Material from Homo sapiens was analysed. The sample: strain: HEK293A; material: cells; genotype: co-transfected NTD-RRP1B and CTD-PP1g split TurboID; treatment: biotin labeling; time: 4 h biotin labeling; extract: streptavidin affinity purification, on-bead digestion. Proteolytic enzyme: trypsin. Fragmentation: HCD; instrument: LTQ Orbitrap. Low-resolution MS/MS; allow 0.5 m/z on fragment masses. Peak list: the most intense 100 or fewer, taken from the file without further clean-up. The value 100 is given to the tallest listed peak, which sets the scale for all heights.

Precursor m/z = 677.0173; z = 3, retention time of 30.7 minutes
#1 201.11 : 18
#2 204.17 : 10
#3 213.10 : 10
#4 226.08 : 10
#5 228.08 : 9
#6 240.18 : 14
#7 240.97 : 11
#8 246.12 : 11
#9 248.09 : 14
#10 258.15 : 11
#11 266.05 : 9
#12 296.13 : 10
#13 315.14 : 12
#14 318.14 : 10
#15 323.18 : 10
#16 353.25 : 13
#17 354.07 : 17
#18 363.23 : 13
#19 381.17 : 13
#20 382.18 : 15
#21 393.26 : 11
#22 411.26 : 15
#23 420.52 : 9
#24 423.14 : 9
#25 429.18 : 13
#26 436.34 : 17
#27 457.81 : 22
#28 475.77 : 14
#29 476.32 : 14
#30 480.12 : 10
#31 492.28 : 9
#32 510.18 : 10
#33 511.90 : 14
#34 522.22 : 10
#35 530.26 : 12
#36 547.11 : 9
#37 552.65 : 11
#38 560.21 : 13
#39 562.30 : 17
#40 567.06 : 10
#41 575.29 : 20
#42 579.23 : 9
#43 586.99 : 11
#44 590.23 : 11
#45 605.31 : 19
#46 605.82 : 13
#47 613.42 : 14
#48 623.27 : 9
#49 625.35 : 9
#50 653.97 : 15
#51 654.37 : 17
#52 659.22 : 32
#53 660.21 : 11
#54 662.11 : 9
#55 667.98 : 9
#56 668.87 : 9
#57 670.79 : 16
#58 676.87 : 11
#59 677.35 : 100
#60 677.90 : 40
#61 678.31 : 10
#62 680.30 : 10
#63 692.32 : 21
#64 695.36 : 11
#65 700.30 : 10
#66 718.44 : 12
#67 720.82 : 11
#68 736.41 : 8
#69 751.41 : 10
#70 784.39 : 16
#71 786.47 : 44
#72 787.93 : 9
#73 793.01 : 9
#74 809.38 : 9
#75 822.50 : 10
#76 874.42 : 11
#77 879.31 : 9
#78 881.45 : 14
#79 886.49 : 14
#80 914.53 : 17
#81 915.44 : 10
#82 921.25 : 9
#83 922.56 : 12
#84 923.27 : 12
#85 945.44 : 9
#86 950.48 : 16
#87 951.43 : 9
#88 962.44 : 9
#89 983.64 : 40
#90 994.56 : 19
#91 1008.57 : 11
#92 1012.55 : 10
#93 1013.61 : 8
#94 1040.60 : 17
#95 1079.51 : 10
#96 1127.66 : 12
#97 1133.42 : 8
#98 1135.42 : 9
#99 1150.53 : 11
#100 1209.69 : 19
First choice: RLHGLDEEAEQKLFSEK
Estimated confidence: 0.99
Precursor mass error: +1.2 ppm; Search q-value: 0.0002; Protein: DNA replication licensing factor MCM4 (MCM4, P33991); Protein positions: 428-444; Taxon: Homo sapiens; Residues the ladder does not order: R1-H3, G4-D6, S15-K17
Peak identities: b3++ (204.17), y2-H2O (258.15), y3 (363.23), b7++ (411.26), b8++ (475.77), y4-H2O (492.28), y4 (510.18), y10++ (605.31), y5 (623.27), b6 (692.32), y6 (751.41), y7 (879.31), b8 (950.48), b8 isotope (951.43), y8 (1008.57), y9 (1079.51), b10 (1150.53)